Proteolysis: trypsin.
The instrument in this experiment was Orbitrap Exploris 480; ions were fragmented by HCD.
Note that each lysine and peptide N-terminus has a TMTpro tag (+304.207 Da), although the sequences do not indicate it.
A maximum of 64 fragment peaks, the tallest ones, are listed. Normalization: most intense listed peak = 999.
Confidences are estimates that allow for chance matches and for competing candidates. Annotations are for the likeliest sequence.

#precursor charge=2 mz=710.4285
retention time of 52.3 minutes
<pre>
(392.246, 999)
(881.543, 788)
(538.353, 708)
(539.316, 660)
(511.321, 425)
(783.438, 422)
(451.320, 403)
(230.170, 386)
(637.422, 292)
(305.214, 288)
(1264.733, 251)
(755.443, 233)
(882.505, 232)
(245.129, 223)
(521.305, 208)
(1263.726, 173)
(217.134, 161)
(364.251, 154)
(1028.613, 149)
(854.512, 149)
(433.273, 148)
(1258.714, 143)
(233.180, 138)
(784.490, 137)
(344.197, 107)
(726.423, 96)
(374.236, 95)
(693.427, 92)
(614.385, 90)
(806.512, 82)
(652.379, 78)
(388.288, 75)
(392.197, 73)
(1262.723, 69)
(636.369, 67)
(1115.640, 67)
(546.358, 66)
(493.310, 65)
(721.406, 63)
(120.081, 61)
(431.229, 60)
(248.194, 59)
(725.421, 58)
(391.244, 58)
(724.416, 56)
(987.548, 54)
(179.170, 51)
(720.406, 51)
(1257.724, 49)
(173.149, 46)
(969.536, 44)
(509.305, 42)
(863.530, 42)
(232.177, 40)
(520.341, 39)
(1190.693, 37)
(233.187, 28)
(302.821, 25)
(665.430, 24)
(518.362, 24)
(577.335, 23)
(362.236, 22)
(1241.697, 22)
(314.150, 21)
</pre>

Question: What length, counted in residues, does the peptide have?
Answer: 7 residues.

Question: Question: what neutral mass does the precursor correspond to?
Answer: 1418.842 Da. Working: subtract the proton mass 1.00728 from the m/z, then multiply by 2.

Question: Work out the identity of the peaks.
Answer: 451.320: y1, 538.353: y2, 637.422: y3, 784.490: y4, 881.543: y5, 1028.613: y6, 392.246: b1, 539.316: b2, 636.369: b3, 783.438: b4, 882.505: b5, 969.536: b6, 520.341: y2-H2O, 863.530: y5-H2O, 521.305: b2-H2O, 364.251: a1, 511.321: a2, 755.443: a4, 854.512: a5, 217.134: int. FP-CO, 245.129: int. FP, 344.197: int. PFV, 392.197: int. FPF, 431.229: int. PFVS, 120.081: Imm-F, 305.214: intact tag

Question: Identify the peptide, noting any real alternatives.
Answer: SFPFVSK (99%)

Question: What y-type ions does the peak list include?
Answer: y1, y2, y3, y4, y5 and y6.

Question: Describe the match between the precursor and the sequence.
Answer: We calculate m/z 710.4282, so the error is +0.4 ppm.

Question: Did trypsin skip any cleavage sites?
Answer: Zero.